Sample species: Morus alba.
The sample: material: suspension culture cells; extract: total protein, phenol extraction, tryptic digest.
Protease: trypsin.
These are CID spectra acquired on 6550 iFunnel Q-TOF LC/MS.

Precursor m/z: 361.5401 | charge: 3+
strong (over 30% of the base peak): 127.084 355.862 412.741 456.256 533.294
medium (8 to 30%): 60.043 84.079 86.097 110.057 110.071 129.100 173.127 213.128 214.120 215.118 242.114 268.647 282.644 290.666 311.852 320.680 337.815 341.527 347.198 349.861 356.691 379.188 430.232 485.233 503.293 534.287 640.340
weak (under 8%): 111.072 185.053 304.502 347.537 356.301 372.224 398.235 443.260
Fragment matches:
L/I immonium: 86.097
H immonium: 110.071
b4-H2O^2: 213.128
b2-NH3: 242.114
b5^2: 290.666
y6^2: 320.680
y7-H2O^2: 347.198
precursor-NH3^3: 355.862
b3: 372.224
y8^2: 412.741
b4: 443.260
y9^2: 456.256
y5: 503.293
Potential peptides:
* K[+43.0058]SLAHGGLTR	0.60
* [+43.0058]-KSLAHGGLTR	0.30
From protein: 40S ribosomal protein S12 (L484_003301, W9RC98); Protein positions: 13-22; Precursor neutral mass: 1081.598 Da